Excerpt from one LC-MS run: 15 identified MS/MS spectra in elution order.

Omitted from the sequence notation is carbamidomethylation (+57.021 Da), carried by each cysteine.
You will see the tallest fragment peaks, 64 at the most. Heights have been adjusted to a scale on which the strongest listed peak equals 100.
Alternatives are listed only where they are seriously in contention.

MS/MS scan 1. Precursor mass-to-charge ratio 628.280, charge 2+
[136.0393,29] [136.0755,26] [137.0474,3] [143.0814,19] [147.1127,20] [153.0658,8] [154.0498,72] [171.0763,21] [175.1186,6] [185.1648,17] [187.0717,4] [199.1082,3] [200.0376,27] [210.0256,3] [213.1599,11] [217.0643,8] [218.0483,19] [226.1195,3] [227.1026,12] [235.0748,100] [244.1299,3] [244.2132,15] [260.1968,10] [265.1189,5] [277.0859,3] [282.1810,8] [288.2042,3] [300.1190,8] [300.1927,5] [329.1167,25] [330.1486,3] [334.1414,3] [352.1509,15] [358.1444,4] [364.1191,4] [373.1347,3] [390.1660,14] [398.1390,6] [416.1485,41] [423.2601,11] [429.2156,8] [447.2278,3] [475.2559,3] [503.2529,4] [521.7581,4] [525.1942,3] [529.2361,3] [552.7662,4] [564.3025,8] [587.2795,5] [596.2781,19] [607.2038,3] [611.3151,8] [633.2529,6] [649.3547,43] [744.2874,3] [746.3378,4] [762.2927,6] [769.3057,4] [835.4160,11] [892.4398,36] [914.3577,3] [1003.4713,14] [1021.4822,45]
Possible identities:
* SM[+15.9949]EGGEPEYIK (confidence 99%)
Modified residues: oxidation on M2
Formula: C53H82N12O21S
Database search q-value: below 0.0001
Neutral mass: 1254.545 Da
Assignments:
- immonium Y, 136.08
- y1, 147.11
- b2-64, 171.08
- b2-18, 217.06
- b2, 235.07
- y2, 260.20
- b3-64, 300.12
- b3, 364.12
- int. EGGE, 373.13
- int. PEY, 390.17
- y3, 423.26
- int. PEYI, 503.25
- precursor-64^2, 596.28
- b6, 607.20
- y5, 649.35
- y7, 835.42
- y8, 892.44
- y9-18, 1003.47
- y9, 1021.48

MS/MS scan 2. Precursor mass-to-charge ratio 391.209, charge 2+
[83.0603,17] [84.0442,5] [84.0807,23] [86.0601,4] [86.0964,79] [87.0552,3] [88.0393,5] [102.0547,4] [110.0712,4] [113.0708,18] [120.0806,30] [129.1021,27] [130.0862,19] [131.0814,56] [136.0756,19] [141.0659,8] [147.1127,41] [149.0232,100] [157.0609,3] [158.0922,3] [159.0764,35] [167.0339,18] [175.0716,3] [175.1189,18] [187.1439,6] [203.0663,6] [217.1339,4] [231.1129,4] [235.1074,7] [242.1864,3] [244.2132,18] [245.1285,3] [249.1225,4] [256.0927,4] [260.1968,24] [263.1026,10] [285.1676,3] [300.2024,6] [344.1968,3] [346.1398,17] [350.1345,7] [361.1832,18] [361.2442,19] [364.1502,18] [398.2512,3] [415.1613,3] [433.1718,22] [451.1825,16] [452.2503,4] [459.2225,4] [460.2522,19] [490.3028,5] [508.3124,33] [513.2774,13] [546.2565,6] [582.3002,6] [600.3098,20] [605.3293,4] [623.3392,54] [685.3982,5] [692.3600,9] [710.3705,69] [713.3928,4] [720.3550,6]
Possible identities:
* ASDFTIK (confidence 99%)
Modified residues: none
Formula: C35H56N8O12
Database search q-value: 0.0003
Neutral mass: 780.403 Da
Assignments:
- immonium K-17, 84.08
- immonium L/I, 86.10
- immonium D, 88.04
- immonium F, 120.08
- y1-18, 129.10
- y1-17, 130.09
- a2, 131.08
- b2-18, 141.07
- y1, 147.11
- b2, 159.08
- int. SD-28, 175.07
- int. SD, 203.07
- int. FT-18, 231.11
- int. DF-28, 235.11
- y2-18, 242.19
- int. FT, 249.12
- b3-18, 256.09
- y2, 260.20
- int. DF, 263.10
- int. DFT-18, 346.14
- int. SDF, 350.13
- y3, 361.24
- int. DFT, 364.15
- int. SDFT, 451.18
- y4-18, 490.30
- y4, 508.31
- y5-18, 605.33
- y5, 623.34
- y6-18, 692.36
- y6, 710.37

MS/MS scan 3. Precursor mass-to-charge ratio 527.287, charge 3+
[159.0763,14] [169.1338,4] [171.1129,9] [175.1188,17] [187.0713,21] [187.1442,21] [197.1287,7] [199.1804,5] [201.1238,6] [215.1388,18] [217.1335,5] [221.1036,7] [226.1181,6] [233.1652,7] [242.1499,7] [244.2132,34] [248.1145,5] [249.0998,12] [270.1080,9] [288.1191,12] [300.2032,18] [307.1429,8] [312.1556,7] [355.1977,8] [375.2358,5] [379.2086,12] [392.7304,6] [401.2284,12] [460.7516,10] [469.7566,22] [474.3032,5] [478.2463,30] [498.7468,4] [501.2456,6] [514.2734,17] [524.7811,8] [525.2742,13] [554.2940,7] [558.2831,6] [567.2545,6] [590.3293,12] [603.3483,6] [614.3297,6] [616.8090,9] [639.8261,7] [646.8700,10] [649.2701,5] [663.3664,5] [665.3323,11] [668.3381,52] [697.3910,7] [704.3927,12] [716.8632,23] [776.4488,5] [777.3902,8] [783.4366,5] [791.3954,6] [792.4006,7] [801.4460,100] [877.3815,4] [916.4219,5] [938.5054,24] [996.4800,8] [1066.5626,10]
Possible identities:
* ADTLIQHPTEVTVR (confidence 99%)
Modified residues: none
Formula: C68H114N20O23
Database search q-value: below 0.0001
Taxon: Entamoeba histolytica
Neutral mass: 1578.839 Da
Assignments:
- a2, 159.08
- y1, 175.12
- b2, 187.07
- int. TL-28, 187.14
- int. TL-18, 197.13
- int. VT, 201.12
- int. TL, 215.14
- int. IQ, 242.15
- b3-18, 270.11
- b3, 288.12
- y3, 375.24
- int. IQH, 379.21
- y7^2, 401.23
- y8-18^2, 460.75
- y8^2, 469.76
- y4, 474.30
- y9-18^2, 524.78
- y9-17^2, 525.27
- y10^2, 590.33
- y5, 603.35
- y11^2, 646.87
- y12^2, 697.39
- y6, 704.39
- y7-18, 783.44
- y7, 801.45
- y8, 938.51
- y9, 1066.56

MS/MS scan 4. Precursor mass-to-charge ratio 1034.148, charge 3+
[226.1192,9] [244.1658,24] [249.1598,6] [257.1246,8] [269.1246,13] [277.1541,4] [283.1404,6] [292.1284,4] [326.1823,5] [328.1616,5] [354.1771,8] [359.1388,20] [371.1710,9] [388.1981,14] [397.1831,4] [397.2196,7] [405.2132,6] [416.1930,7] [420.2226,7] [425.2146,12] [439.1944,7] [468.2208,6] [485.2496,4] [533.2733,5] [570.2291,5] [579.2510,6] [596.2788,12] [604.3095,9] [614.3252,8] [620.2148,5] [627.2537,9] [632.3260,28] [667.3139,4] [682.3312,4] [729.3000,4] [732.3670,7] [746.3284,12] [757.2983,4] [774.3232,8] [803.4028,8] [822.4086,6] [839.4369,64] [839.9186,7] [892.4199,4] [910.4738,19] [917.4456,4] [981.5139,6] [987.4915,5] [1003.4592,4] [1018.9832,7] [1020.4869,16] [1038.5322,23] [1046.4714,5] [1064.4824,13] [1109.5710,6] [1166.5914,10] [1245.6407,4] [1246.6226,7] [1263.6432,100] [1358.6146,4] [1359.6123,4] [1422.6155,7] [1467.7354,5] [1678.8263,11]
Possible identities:
* LYQQAGAAGGM[+15.9949]PGGM[+15.9949]PNGFPGAGAAPQGNAQPK (confidence 99%)
Modified residues: oxidation on M11 and oxidation on M15
Formula: C132H202N40O43S2
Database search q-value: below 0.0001
Taxon: Entamoeba histolytica
Neutral mass: 3099.422 Da
Assignments:
- int. PQ, 226.12
- y2, 244.17
- a2, 249.16
- int. QQ, 257.12
- int. PNG, 269.12
- b2, 277.15
- int. PQG, 283.14
- int. YQ, 292.13
- int. QQA, 328.16
- int. APQG, 354.18
- int. M[+15.9949]PN, 359.14
- int. PQGN, 397.18
- b3, 405.21
- int. PNGF, 416.19
- y8^2, 420.22
- int. PGAGAA, 425.21
- int. PQGNA, 468.22
- b4, 533.27
- int. PQGNAQ, 596.28
- b5, 604.31
- y6, 614.33
- y14^2, 632.33
- b7, 732.37
- b8, 803.40
- y8-17, 822.41
- y8, 839.44
- y18^2, 839.92
- y9, 910.47
- b10, 917.45
- y10, 981.51
- y22^2, 1018.98
- y11, 1038.53
- b11-18, 1046.47
- b11, 1064.48
- y12, 1109.57
- y13, 1166.59
- y14-17, 1246.62
- y14, 1263.64
- b15-64, 1358.61
- b15-64+i, 1359.61
- b15, 1422.62
- y16, 1467.74
- y18, 1678.83

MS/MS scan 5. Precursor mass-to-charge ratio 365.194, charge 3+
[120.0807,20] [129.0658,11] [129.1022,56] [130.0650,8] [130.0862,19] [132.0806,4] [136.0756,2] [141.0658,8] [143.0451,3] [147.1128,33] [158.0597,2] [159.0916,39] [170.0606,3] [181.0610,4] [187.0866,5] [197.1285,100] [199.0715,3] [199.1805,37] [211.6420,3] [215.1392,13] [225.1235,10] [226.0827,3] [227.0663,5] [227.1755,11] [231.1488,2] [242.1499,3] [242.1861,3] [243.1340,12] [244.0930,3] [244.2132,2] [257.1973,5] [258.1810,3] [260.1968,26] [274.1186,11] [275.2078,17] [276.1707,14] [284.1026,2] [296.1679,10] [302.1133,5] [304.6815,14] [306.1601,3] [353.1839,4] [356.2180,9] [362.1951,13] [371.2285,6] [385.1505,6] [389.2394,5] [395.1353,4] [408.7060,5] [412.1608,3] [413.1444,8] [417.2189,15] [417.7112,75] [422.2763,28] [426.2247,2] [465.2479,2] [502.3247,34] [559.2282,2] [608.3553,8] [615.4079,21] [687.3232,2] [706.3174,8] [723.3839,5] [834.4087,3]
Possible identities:
* ELQDWFKK (confidence 99%)
Modified residues: none
Formula: C52H76N12O14
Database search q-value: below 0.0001
Neutral mass: 1092.560 Da
Assignments:
- immonium F, 120.08
- y1-18, 129.10
- y1-17, 130.09
- y1, 147.11
- immonium W, 159.09
- y3^2, 211.64
- a2, 215.14
- b2-18, 225.12
- int. LQ, 242.15
- b2, 243.13
- int. QD, 244.09
- y2-18, 257.20
- y2-17, 258.18
- int. DW-28, 274.12
- y2, 275.21
- int. FK, 276.17
- y4-17^2, 296.17
- int. DW, 302.11
- y4^2, 304.68
- b3-18, 353.18
- y5^2, 362.20
- y6-18^2, 417.22
- y6-17^2, 417.71
- y3, 422.28
- y6^2, 426.22
- y4, 608.36
- y5, 723.38
- y6-17, 834.41

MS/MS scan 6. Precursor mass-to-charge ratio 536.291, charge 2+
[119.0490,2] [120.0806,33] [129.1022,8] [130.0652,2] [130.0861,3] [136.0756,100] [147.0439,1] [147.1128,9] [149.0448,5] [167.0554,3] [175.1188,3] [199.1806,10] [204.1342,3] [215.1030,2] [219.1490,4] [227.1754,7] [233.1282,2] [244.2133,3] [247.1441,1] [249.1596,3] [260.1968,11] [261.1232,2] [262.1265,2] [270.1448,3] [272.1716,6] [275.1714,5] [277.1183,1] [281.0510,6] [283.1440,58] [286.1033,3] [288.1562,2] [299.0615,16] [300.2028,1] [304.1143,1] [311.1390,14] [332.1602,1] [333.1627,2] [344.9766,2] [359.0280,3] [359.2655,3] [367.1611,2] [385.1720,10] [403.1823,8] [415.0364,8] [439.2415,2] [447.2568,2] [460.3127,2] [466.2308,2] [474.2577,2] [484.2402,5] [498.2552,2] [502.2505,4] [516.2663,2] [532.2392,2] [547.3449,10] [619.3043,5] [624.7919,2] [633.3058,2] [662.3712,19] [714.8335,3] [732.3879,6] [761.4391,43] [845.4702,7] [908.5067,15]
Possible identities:
* YFVDSTVLK (confidence 99%)
Modified residues: none
Formula: C51H78N10O15
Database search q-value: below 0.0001
Taxon: Entamoeba histolytica
Neutral mass: 1070.567 Da
Assignments:
- immonium F, 120.08
- y1-18, 129.10
- y1-17, 130.09
- immonium Y, 136.08
- y1, 147.11
- int. VD, 215.10
- int. FV-28, 219.15
- int. FV, 247.14
- y2, 260.20
- int. STV-18, 270.14
- a2, 283.14
- int. DST-18, 286.10
- int. STV, 288.16
- int. DST, 304.11
- b2, 311.14
- y3, 359.27
- int. VDST, 403.18
- y4, 460.31
- y5, 547.34
- y6, 662.37
- y7, 761.44
- y8, 908.51

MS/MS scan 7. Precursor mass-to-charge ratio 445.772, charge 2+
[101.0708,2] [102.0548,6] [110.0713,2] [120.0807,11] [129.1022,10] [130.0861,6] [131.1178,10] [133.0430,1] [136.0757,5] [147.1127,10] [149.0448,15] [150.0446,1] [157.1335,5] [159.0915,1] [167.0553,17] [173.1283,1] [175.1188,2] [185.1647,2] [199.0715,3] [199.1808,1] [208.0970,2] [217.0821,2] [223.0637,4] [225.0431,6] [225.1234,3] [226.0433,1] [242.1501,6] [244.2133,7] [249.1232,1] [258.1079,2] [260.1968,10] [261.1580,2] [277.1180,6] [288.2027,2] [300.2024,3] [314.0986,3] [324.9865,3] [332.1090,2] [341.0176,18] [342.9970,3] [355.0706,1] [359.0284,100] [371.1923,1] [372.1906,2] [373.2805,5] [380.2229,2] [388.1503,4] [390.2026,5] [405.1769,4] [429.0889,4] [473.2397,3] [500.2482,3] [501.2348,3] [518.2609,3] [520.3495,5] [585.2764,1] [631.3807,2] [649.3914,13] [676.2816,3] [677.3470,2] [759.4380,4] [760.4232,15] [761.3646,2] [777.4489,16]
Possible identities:
* IQEFLLK (confidence 99%)
Modified residues: none
Formula: C43H71N9O11
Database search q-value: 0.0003
Taxon: Entamoeba histolytica
Neutral mass: 889.529 Da
Assignments:
- immonium Q, 101.07
- immonium E, 102.05
- immonium F, 120.08
- y1-18, 129.10
- y1-17, 130.09
- y1, 147.11
- b2-17, 225.12
- b2, 242.15
- y2, 260.20
- b3, 371.19
- int. EFL-18, 372.19
- y3, 373.28
- y6-18^2, 380.22
- int. EFL, 390.20
- int. QEF, 405.18
- b4-18, 500.25
- b4-17, 501.23
- b4, 518.26
- y4, 520.35
- y5-18, 631.38
- y5, 649.39
- y6-18, 759.44
- y6-17, 760.42
- y6, 777.45

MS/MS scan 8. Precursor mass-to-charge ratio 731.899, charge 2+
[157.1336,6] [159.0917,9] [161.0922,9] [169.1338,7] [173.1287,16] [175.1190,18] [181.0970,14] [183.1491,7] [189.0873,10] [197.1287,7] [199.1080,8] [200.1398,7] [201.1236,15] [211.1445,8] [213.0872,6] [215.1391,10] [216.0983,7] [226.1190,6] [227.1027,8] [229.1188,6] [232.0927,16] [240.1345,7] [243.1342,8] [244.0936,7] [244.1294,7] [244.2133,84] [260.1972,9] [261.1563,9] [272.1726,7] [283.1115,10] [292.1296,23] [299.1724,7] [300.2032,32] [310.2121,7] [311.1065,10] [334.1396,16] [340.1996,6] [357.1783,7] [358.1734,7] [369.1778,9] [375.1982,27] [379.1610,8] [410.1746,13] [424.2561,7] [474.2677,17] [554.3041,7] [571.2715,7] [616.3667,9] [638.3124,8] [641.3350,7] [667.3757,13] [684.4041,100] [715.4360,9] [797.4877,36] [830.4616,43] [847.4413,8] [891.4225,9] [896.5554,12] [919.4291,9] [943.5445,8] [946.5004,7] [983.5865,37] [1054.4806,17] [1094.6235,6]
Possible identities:
* TSYQSVIPLVNNK (confidence 99%)
Modified residues: none
Formula: C65H107N17O21
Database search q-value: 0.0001
Taxon: Entamoeba histolytica
Neutral mass: 1461.783 Da
Assignments:
- a2, 161.09
- b2, 189.09
- y2-17, 244.13
- y2, 261.16
- int. VIP, 310.21
- b3-18, 334.14
- y3-17, 358.17
- y3, 375.20
- int. SYQ, 379.16
- int. PLVN, 424.26
- y4, 474.27
- y6-17, 667.38
- y6, 684.40
- y7, 797.49
- y8, 896.56
- y9, 983.59
- y10-17, 1094.62

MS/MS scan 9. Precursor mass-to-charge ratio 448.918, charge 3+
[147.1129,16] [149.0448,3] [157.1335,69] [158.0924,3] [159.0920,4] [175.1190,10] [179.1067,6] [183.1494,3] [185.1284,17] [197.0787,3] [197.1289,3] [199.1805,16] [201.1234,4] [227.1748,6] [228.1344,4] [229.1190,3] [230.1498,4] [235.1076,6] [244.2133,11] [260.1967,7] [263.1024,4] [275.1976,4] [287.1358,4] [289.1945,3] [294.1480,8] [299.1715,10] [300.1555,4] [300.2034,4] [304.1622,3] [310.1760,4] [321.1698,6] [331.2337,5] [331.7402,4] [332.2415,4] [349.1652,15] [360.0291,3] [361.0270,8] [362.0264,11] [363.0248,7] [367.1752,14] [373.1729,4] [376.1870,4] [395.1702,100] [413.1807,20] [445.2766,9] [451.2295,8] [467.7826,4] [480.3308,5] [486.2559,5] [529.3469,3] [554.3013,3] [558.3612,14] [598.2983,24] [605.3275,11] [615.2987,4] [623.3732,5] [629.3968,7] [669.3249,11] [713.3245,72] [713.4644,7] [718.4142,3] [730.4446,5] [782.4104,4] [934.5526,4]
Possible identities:
* DKELETALNALK (confidence 90%)
Modified residues: none
Formula: C58H101N15O21
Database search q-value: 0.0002
Taxon: Entamoeba histolytica
Neutral mass: 1343.732 Da
Assignments:
- y1, 147.11
- y2, 260.20
- y3, 331.23
- b3, 373.17
- y4, 445.28
- b4, 486.26
- y5, 558.36
- b5, 615.30
- y6, 629.40
- y7, 730.44
Probably mixed in: AIDFFER, 2+, precursor 449.23. Ions: y1 175.12, b2 185.13, b3 300.16, y2 304.16, y3 451.23, y4 598.30, y5 713.32

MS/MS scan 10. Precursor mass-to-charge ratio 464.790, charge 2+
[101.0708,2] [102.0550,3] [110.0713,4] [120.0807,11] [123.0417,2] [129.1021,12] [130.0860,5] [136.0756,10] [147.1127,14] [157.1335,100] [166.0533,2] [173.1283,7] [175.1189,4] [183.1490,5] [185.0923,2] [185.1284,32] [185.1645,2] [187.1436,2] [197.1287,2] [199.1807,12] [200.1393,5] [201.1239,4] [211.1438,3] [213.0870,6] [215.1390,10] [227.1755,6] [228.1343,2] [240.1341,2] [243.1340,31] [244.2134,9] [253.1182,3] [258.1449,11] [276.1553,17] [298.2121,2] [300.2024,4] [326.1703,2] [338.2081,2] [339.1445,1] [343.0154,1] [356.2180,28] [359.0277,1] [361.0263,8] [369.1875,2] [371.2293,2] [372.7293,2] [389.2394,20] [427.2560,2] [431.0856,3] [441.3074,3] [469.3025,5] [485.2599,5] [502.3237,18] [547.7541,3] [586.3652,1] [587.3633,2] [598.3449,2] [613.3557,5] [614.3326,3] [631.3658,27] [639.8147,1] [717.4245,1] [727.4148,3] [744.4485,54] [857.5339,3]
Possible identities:
* ALLEIIEK (confidence 99%)
Modified residues: none
Formula: C43H77N9O13
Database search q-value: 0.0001
Taxon: Entamoeba histolytica
Neutral mass: 927.565 Da
Assignments:
- immonium E, 102.06
- y1-18, 129.10
- y1-17, 130.09
- y1, 147.11
- a2, 157.13
- b2, 185.13
- int. LL-28, 199.18
- int. LE-28, 215.14
- int. LL, 227.18
- int. LE, 243.13
- y2-18, 258.14
- y2, 276.16
- b3, 298.21
- int. LLE-18, 338.21
- int. LLE, 356.22
- y3-18, 371.23
- y6^2, 372.73
- y3, 389.24
- b4, 427.26
- int. LLEI, 469.30
- int. EIIE, 485.26
- y4, 502.32
- y5-18, 613.36
- y5, 631.37
- y6, 744.45
- y7, 857.53

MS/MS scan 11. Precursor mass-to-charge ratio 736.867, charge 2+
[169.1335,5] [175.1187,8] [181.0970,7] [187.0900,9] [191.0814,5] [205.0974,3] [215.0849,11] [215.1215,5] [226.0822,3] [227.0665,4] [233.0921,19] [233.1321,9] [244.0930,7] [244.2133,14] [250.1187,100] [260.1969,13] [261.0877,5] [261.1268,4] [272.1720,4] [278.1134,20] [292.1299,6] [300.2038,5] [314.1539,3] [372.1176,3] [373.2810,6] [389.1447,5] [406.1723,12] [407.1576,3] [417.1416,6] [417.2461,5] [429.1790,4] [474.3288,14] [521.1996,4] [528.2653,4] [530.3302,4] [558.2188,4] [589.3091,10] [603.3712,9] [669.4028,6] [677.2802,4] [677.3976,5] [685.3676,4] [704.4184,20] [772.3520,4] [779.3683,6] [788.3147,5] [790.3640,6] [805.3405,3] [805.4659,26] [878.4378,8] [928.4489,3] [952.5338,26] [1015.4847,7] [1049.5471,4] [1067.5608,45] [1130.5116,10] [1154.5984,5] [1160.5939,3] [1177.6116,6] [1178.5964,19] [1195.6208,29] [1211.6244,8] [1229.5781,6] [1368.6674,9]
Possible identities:
* NYQDFTTETLLK (confidence 99%)
Modified residues: none
Formula: C66H101N15O23
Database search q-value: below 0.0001
Taxon: Entamoeba histolytica
Neutral mass: 1471.719 Da
Assignments:
- int. QD, 244.09
- a2, 250.12
- y2, 260.20
- b2-17, 261.09
- b2, 278.11
- int. YQ, 292.13
- y3, 373.28
- b3-17, 389.14
- b3, 406.17
- int. YQD, 407.16
- y4, 474.33
- b4, 521.20
- y10-18^2, 589.31
- y5, 603.37
- y6, 704.42
- y7, 805.47
- y8, 952.53
- y9-18, 1049.55
- y9, 1067.56
- y10-18, 1177.61
- y10-17, 1178.60
- y10, 1195.62

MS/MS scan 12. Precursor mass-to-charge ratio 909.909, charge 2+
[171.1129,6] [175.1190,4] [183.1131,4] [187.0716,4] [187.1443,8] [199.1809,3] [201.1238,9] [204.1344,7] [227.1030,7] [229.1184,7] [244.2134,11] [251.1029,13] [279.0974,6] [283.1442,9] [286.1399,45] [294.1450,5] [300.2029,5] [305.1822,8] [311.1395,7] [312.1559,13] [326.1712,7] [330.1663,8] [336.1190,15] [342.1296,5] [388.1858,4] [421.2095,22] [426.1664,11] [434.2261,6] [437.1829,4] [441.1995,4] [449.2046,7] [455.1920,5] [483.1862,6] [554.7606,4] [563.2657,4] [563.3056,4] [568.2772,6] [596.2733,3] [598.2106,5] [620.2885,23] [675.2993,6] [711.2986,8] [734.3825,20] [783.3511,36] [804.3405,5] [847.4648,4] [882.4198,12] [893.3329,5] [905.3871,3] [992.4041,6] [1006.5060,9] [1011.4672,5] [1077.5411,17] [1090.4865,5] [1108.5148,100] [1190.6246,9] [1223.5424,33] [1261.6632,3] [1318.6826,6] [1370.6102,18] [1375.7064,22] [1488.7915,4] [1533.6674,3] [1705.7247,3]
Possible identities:
* IGDYFDPEVYGEETGK (confidence 99%)
Modified residues: none
Formula: C82H115N17O30
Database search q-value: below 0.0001
Taxon: Entamoeba histolytica
Neutral mass: 1817.803 Da
Assignments:
- b2, 171.11
- int. GE, 187.07
- int. EV-28, 201.12
- y2, 204.13
- int. PE, 227.10
- int. EV, 229.12
- int. DY-28, 251.10
- int. DY, 279.10
- int. YF-28, 283.14
- b3, 286.14
- y3, 305.18
- int. YF, 311.14
- int. PEV, 326.17
- int. GDY, 336.12
- int. DPE, 342.13
- a4, 421.21
- int. DYF, 426.17
- y4, 434.23
- int. DPEV, 441.20
- b4, 449.20
- int. GDYF, 483.19
- y10^2, 554.76
- y5, 563.27
- a5, 568.28
- b5, 596.27
- y6, 620.29
- int. PEVYGE, 675.30
- b6, 711.30
- y7, 783.35
- y8, 882.42
- y9, 1011.47
- y10, 1108.51
- y11, 1223.54
- y12, 1370.61
- y13, 1533.67
- y15, 1705.72

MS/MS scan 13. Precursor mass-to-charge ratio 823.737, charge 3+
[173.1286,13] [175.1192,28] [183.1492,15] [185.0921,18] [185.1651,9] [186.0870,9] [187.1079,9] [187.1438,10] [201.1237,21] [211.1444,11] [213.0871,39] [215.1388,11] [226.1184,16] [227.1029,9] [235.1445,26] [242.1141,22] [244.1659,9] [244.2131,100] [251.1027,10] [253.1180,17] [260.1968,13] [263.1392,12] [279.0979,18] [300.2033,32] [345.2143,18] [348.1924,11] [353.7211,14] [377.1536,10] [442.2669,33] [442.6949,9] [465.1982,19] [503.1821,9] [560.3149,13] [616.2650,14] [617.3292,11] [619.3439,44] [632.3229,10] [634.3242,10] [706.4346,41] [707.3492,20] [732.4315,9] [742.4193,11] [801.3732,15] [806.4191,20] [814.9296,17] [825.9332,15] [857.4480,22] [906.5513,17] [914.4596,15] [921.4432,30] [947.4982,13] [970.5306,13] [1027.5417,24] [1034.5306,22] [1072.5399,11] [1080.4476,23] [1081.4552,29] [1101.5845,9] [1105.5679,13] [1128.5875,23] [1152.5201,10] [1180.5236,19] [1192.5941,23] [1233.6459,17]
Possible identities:
* VYPEEM[+15.9949]IQTGISAIDVM[+15.9949]NSIAR (confidence 90%)
Modified residues: oxidation on M6 and oxidation on M17
Formula: C105H173N27O37S2
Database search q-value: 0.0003
Taxon: Entamoeba histolytica
Neutral mass: 2468.189 Da
Assignments:
- y1, 175.12
- a2, 235.14
- b2, 263.14
- y5, 560.31
- y6, 707.35
- y7-64, 742.42
- y7, 806.42
- y8-64, 857.45
- y8, 921.44
- y9-64, 970.53
- y9, 1034.53
- y10, 1105.57
- y11, 1192.59

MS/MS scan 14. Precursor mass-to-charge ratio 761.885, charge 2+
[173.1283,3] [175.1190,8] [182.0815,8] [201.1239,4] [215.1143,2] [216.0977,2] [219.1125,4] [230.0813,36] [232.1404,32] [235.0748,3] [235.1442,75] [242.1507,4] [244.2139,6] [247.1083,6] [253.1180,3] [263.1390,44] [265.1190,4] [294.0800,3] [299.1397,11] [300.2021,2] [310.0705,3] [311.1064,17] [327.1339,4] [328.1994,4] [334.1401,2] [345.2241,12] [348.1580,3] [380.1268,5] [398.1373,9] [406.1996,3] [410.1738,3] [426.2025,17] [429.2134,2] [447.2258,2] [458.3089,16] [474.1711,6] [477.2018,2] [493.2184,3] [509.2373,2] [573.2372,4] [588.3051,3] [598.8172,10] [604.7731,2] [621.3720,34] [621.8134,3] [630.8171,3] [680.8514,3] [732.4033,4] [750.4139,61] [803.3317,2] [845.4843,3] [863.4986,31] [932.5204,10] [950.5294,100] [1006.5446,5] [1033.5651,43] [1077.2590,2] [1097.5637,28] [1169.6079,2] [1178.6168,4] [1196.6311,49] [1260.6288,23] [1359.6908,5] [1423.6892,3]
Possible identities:
* VYYM[+15.9949]SIEYLIGR (confidence 99%)
Modified residues: oxidation on M4
Formula: C71H107N15O20S
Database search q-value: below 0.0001
Taxon: Entamoeba histolytica
Neutral mass: 1521.755 Da
Assignments:
- int. SI-28, 173.13
- y1, 175.12
- int. SI, 201.12
- y2-17, 215.11
- y2, 232.14
- int. M[+15.9949]S, 235.07
- a2, 235.14
- b2, 263.14
- int. YY-28, 299.14
- int. YM[+15.9949], 311.11
- int. YY, 327.13
- y3-17, 328.20
- y3, 345.22
- int. M[+15.9949]SI, 348.16
- int. YM[+15.9949]S-18, 380.13
- int. YM[+15.9949]S, 398.14
- int. IEY, 406.20
- b3, 426.20
- y4, 458.31
- int. YYM[+15.9949], 474.17
- int. M[+15.9949]SIE, 477.20
- b4-64, 509.24
- b4, 573.24
- y10-64^2, 598.82
- y5, 621.37
- y10-18^2, 621.81
- y10^2, 630.82
- y6-18, 732.40
- y6, 750.41
- y7-18, 845.48
- y7, 863.50
- y8-18, 932.52
- y8, 950.53
- y9-64, 1033.57
- y9, 1097.56
- y10-64, 1196.63
- y10, 1260.63
- y11-64, 1359.69
- y11, 1423.69

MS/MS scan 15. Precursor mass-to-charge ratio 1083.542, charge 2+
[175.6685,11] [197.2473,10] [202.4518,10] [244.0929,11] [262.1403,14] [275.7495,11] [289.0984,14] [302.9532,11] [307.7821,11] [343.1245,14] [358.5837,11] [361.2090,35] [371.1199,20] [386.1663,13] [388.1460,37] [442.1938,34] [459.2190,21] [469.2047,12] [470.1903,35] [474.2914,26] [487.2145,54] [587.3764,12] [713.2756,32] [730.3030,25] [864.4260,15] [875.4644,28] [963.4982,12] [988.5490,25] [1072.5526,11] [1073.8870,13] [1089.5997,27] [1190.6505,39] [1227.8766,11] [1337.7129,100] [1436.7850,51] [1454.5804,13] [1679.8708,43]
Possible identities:
* TGDNVNEVFTTLCQLIVDK (confidence 99%)
Modified residues: only the fixed ones
Formula: C93H152N24O33S
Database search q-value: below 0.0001
Taxon: Entamoeba histolytica
Neutral mass: 2165.069 Da
Assignments:
- int. NE, 244.09
- y2, 262.14
- int. CQ, 289.10
- y3, 361.21
- b4-17, 371.12
- int. GDNV, 386.17
- b4, 388.15
- a5, 459.22
- b5-18, 469.20
- b5-17, 470.19
- y4, 474.29
- b5, 487.21
- y5, 587.38
- b7-17, 713.28
- b7, 730.30
- y7, 875.46
- y8, 988.55
- y9, 1089.60
- y10, 1190.65
- y11, 1337.71
- y12, 1436.79
- y14, 1679.87

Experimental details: Source organism: Entamoeba histolytica HM-1:IMSS. Conditions of this sample: strain: HM-1:IMSS; material: trophozoites; genotype: HA-EhRacM overexpression; treatment: DSP crosslinking; medium: BIS medium; extract: anti-HA co-immunoprecipitation eluate. The protein sample was treated with trypsin for digestion. MS/MS acquired on Orbitrap Fusion Lumos.